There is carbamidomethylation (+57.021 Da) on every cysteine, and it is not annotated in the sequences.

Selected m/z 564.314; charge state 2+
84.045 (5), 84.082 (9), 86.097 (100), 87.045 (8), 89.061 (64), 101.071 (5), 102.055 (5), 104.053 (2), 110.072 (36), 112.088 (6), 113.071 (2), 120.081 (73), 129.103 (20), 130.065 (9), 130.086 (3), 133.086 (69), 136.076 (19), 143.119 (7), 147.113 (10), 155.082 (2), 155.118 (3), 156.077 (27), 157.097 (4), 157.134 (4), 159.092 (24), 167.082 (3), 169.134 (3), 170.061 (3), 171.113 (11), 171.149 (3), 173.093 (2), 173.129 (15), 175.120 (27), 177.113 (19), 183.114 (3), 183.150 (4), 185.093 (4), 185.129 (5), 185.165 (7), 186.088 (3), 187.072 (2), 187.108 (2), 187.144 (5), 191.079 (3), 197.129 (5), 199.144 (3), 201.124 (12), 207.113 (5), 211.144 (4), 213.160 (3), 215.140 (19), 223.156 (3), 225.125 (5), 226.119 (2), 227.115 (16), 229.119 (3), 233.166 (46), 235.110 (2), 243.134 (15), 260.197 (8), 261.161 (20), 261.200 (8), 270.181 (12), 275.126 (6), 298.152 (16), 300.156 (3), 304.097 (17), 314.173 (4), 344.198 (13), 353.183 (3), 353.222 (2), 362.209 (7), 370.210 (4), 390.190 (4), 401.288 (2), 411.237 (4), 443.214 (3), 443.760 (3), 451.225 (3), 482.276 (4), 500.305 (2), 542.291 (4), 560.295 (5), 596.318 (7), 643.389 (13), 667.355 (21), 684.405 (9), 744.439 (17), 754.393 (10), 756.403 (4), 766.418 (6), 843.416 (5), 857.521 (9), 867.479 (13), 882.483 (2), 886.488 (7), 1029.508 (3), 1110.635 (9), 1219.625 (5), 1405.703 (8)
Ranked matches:
1. FLTVANALAAH (very strong)
Modifications: none; Calculated mass: 1126.6135 Da; Bonds covered: 9 of 10; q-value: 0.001; From protein: Elongation factor Ts (tsf, A0ABY3YYW5); Residues whose order the peaks leave open: F1-L2
Peak annotations: imm. L/I = 86.10, imm. H = 110.07, imm. F = 120.08, y1 = 156.08, y2 = 227.12, a2 = 233.17, b2 = 261.16, y3 = 298.15, b3-18 = 344.20, b3 = 362.21, internal-ANAL = 370.21, y4 = 411.24, y5 = 482.28, y6 = 596.32, y7 = 667.36, y8 = 766.42, y9 = 867.48

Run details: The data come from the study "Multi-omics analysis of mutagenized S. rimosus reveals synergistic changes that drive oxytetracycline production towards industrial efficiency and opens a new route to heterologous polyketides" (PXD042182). Biological source: Streptomyces rimosus subsp. rimosus. Sample details: material: cells. Cleavage enzyme: trypsin. Spectrometer: Q Exactive HF. Note that fragments of known charge are reported as if singly charged.